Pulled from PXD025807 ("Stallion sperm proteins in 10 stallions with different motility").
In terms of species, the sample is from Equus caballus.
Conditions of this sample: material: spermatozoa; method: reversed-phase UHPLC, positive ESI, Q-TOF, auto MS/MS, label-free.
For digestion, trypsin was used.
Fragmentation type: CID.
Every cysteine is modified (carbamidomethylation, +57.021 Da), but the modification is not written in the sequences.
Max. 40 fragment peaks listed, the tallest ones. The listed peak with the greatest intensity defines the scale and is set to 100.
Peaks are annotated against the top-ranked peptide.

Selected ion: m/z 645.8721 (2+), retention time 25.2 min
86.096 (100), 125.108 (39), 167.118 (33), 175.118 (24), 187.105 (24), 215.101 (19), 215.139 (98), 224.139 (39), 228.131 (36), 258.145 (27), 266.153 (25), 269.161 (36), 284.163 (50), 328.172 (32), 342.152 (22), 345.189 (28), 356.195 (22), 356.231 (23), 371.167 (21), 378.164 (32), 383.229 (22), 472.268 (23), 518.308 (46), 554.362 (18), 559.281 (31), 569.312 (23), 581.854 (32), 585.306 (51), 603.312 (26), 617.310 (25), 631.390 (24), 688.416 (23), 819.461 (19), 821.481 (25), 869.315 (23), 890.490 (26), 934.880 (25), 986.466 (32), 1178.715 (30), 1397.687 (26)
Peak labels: 175.118 y(1) +R, 518.308 y(4) +PFV, 631.390 y(5) +I, 688.416 y(6) +G, 819.461 y(7) +M, 890.490 y(8) +A, 215.139 b(2) +LT, 472.268 b(5) +SVA, 603.312 b(6) +M, 284.163 b(3)-H2O, 383.229 b(4)-H2O, 585.306 b(6)-H2O, 258.145 int. SVA, 86.096 L/I immonium
ID: LTSVAMGIPFVR
Conf.: 90%
Competing matches: none close
Chemical formula: C59H99N15O15S
Bonds covered: 7 of 11
Protein's organism: Equus caballus
Residues whose order the peaks leave open: L1-T2, S3-V4, P9-V11